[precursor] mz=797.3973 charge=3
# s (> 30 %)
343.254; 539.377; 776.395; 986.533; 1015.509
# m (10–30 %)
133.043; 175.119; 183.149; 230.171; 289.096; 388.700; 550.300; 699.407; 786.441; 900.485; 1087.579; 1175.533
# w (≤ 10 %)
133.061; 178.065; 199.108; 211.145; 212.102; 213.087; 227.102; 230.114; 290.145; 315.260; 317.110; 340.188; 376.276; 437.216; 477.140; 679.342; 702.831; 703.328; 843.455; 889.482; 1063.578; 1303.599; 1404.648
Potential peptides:
1. [+229.1629]-LPVC[+57.0215]SGGDC[+57.0215]QTPLPELFDR	0.99
Molecular formula: C100[13C]4H165N26[15N]O33S2
Calculated monoisotopic mass: 2389.1609 Da
Bonds covered: 17 of 18
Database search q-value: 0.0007
Protein match: Prolactin (Prl, P01237)
Residues: 30-48
Residues whose order the peaks leave open: P2-V3
Fragment assignments: y1 175.119 | y2 290.145 | y3 437.216 | y4 550.300 | y5 679.342 | y6 776.395 | y6²⁺ 388.700 | y7 889.482 | y8 986.533 | y9 1087.579 | b1 343.254 | b3 539.377 | b4 699.407 | b5 786.441 | b6 843.455 | b7 900.485 | b8 1015.509 | b9 1175.533 | b10 1303.599 | b11 1404.648 | a1 315.260 | internal PL-CO 183.149 | internal TP 199.108 | internal PL 211.145 | internal QT-H2O 212.102 | internal PE 227.102 | internal QT 230.114 | internal C[+57.0215]Q 289.096 | internal SGGD 317.110 | internal LPE 340.188 | C(cam) immonium 133.043 | intact tag 230.171

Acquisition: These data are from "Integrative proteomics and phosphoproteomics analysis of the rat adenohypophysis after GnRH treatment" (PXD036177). Taxon: Rattus norvegicus. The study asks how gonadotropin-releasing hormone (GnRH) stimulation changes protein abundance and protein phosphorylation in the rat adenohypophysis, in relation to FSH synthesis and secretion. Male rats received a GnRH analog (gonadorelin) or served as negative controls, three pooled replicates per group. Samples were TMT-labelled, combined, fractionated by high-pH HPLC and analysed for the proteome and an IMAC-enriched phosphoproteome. Experimental condition: material: adenohypophysis; multiplexed conditions: negative control and GnRH (gonadorelin) treated. The proteins underwent trypsin digestion. Tandem mass spectra were obtained on Q Exactive HF by means of HCD fragmentation.